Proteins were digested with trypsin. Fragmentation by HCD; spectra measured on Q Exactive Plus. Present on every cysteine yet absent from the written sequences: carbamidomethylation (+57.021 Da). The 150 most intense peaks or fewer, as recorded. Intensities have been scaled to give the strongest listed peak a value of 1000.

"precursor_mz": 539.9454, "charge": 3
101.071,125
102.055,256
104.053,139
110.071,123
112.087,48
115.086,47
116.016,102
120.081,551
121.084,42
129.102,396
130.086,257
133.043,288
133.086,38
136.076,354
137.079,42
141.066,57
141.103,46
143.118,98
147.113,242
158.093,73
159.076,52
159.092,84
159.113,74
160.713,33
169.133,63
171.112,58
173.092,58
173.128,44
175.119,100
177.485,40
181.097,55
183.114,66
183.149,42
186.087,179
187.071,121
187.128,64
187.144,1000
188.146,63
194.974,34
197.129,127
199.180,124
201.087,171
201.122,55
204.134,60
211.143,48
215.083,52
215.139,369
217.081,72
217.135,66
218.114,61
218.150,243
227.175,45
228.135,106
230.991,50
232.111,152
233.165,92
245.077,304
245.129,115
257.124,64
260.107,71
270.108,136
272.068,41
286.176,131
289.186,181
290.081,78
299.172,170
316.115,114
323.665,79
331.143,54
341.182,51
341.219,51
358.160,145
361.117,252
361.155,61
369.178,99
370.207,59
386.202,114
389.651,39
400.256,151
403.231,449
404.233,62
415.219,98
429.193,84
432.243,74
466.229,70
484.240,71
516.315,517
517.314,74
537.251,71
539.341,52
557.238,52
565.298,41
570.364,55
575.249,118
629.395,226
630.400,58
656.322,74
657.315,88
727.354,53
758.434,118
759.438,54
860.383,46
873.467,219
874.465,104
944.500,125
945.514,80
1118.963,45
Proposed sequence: TVAECLADELINAAK (confident, 99%)
Modified residues: only the fixed ones; Share of listed intensity explained: 39%; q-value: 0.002; Order not fixed by the main ion series: T1-V2, A3-L6
Peak assignments: y1 (147.11), y2 (218.15), y3 (289.19), y4 (403.23), y5 (516.32), y6 (629.40), y7 (758.43), y8 (873.47), y9 (944.50), b2 (201.12), b8 (860.38), y1-H2O (129.10), y1-NH3 (130.09), y4-NH3 (386.20), b2-H2O (183.11), b7-H2O (727.35), a2 (173.13), internal-NAA (257.12), internal-INA (299.17), internal-ADE (316.12), internal-LIN (341.22), internal-DEL (358.16), internal-AEC (361.12), internal-INAA (370.21), immonium E (102.06), immonium C(cam) (133.04), y4 isotope (404.23), y5 isotope (517.31), y6 isotope (630.40), y7 isotope (759.44), y8 isotope (874.47)